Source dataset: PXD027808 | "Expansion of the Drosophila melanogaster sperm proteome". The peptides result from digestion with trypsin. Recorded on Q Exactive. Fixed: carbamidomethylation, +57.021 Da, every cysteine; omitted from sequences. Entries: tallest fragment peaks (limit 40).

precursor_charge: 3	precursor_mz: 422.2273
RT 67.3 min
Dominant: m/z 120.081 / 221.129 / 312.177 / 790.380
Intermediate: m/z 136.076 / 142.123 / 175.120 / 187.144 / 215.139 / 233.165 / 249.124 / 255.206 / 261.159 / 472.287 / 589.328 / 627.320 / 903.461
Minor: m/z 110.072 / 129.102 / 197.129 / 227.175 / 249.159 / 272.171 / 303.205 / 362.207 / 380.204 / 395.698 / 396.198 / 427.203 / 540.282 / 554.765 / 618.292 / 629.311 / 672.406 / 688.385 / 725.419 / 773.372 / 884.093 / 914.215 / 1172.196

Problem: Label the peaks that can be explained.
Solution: y2 312.177; immonium F 120.081; y6 790.380; internal TF-CO 221.129; y5 627.320; internal FL-CO 233.165; immonium Y 136.076; a2 187.144; y7 903.461; internal TF 249.124; y1 175.120; internal FL 261.159; b2 215.139; immonium H 110.072; y4 540.282; y3 427.203; y6 2+ 395.698; b3 362.207; b2-H2O 197.129

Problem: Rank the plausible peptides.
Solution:
1. ITFLYSLDHR: confident, 99%

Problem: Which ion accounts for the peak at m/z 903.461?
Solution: Ion: y7. m/z: 903.461. Corresponds to the last 7 residues (LYSLDHR), charge 1+.

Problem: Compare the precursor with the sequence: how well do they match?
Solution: From the calculated m/z, 422.2277, an error of -0.9 ppm follows.

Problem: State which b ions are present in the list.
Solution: b2 and b3.

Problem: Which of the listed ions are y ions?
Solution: y1, y2, y3, y4, y5, y6 and y7.